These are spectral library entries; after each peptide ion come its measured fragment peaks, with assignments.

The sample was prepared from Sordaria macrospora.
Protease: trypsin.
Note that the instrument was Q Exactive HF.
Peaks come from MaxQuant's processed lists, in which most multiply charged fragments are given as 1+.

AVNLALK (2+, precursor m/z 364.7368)
[70.066, 8.3]
[72.082, 44.0] (immonium V)
[84.045, 3.0]
[84.082, 7.7] (immonium K-NH3)
[86.097, 40.4] (immonium L/I)
[110.072, 3.0]
[120.081, 8.9]
[129.103, 17.2] (y1-H2O)
[130.086, 6.8] (y1-NH3)
[143.118, 100.0] (a2)
[147.113, 16.6] (y1)
[157.134, 3.4] (internal LA-CO)
[167.082, 7.6]
[171.113, 22.2] (b2)
[173.128, 4.3]
[175.119, 8.9]
[185.129, 3.1] (internal LA)
[185.165, 7.5]
[199.181, 9.5]
[200.139, 6.9] (internal NL-CO)
[201.124, 2.3]
[213.160, 3.3]
[214.119, 2.7] (internal VN)
[228.135, 24.4] (internal NL)
[259.011, 3.8]
[260.197, 17.1] (y2)
[271.177, 3.3]
[285.156, 2.6] (b3)
[299.172, 25.4] (internal NLA)
[331.234, 15.0] (y3)
[412.257, 3.4] (internal NLAL)
[416.262, 2.3]
[444.330, 4.5]
[504.278, 11.7]
[515.332, 5.1]
[541.337, 7.4] (y5-NH3)
[558.363, 35.2] (y5)
[617.362, 4.0]
[657.432, 3.8] (y6)
[727.438, 8.1]
P(correct): 0.99

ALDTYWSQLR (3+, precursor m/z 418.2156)
[101.072, 5.1] (immonium Q)
[120.081, 26.7]
[130.065, 39.2]
[132.081, 7.1]
[136.076, 63.1] (immonium Y)
[157.134, 62.7] (a2)
[158.093, 7.1] (y1-NH3)
[159.092, 87.5] (immonium W)
[166.086, 22.2]
[170.060, 6.7]
[175.119, 28.5] (y1)
[183.149, 8.3]
[185.129, 22.8] (b2)
[187.087, 8.7]
[189.087, 9.0] (internal DT-CO)
[199.071, 5.4] (internal DT-H2O)
[216.098, 10.4] (internal SQ)
[217.082, 14.9] (internal DT)
[237.124, 12.0]
[263.070, 7.5]
[271.175, 10.6] (y2-NH3)
[275.176, 5.3]
[288.204, 18.3] (y2)
[300.156, 7.1] (b3)
[335.208, 12.1]
[339.204, 10.0]
[350.149, 5.2] (internal YW)
[362.135, 11.8]
[383.192, 7.3] (b4-H2O)
[399.236, 8.9] (y3-NH3)
[401.205, 7.2] (b4)
[416.262, 23.0] (y3)
[472.289, 9.8]
[473.207, 5.8]
[486.268, 7.1] (y4-NH3)
[503.295, 100.0] (y4)
[671.364, 5.1] (y5-H2O)
[672.348, 9.6] (y5-NH3)
[689.375, 38.9] (y5)
[852.437, 8.8] (y6)
P(correct): 0.99

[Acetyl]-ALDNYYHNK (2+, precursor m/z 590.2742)
[84.082, 6.7] (immonium K-NH3)
[86.097, 100.0] (immonium L/I)
[110.072, 13.8] (immonium H)
[114.055, 8.1] (b1)
[120.081, 5.5]
[129.103, 11.1] (y1-H2O)
[130.086, 4.1] (y1-NH3)
[136.076, 31.0] (immonium Y)
[147.113, 8.0] (y1)
[157.134, 4.3]
[175.120, 13.4]
[201.124, 8.0] (internal LD-CO)
[226.119, 4.6]
[227.140, 19.6] (b2)
[229.118, 23.0] (internal LD)
[230.078, 4.3] (internal DN)
[247.108, 4.1]
[252.109, 9.1] (internal HN)
[261.156, 21.9] (y2)
[265.119, 5.1]
[301.131, 6.0] (internal YH)
[312.130, 3.9]
[342.168, 5.0] (b3)
[343.163, 9.7] (internal LDN)
[381.190, 5.7] (y3-NH3)
[398.215, 26.7] (y3)
[464.194, 3.9] (internal YYH)
[561.280, 18.4] (y4)
[619.271, 5.7] (b5)
[693.258, 6.2]
[724.341, 11.5] (y5)
[739.345, 9.1]
[821.361, 11.2] (y6-NH3)
[838.385, 24.0] (y6)
[936.386, 11.0] (y7-NH3)
[953.410, 31.3] (y7)
[1066.485, 7.4] (y8)
[1167.548, 9.3]
[1178.620, 34.0]
[1314.627, 14.4]
P(correct): 0.99